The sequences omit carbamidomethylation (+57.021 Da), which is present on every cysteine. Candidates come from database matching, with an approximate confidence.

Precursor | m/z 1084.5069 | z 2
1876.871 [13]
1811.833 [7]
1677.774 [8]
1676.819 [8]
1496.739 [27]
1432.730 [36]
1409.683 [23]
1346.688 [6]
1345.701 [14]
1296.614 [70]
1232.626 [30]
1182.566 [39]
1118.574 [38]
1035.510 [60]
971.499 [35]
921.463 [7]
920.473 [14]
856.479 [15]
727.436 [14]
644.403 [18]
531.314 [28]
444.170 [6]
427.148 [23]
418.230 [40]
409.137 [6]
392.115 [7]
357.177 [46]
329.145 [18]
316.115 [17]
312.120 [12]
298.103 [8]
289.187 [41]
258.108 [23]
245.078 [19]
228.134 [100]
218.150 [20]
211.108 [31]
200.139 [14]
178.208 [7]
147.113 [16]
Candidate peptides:
1) VQEADESLNFDEM[Oxidation]ILEAAK (secure)
Molecular formula: C92H146N22O36S; Calculated monoisotopic mass: 2166.9991 Da; Share of listed intensity explained: 89%; Measured neutral mass: 2166.999 Da; Stretches of unproven order: V1-Q2, A4-E6, E12-M13
Annotated peaks: 147.113 = y1, 200.139 = a2, 211.108 = b2-17, 218.150 = y2, 228.134 = b2, 245.078 = int(DE), 258.108 = int(QE), 289.187 = y3, 298.103 = int(EAD-18), 316.115 = int(EAD), 329.145 = int(QEA), 357.177 = b3, 392.115 = int(DEM[Oxidation]), 418.230 = y4, 444.170 = int(QEAD), 531.314 = y5, 644.403 = y6, 727.436 = y7-64, 856.479 = y8-64, 920.473 = y8, 971.499 = y9-64, 1035.510 = y9, 1118.574 = y10-64, 1182.566 = y10, 1296.614 = y11, 1345.701 = y12-64, 1409.683 = y12, 1432.730 = y13-64, 1496.739 = y13, 1811.833 = y16, 1876.871 = y17-64

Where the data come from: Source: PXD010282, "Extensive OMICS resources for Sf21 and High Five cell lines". Species in the dataset: Spodoptera frugiperda and Trichoplusia ni. Sample conditions: strain: High Five; material: cells; extract: tryptic peptides, high pH reversed-phase prefractionated; method: MaxQuant Andromeda peak list, HCD FTMS. Proteolysis: trypsin. The peak lists were processed by MaxQuant, which moves fragments of known charge to their 1+ m/z.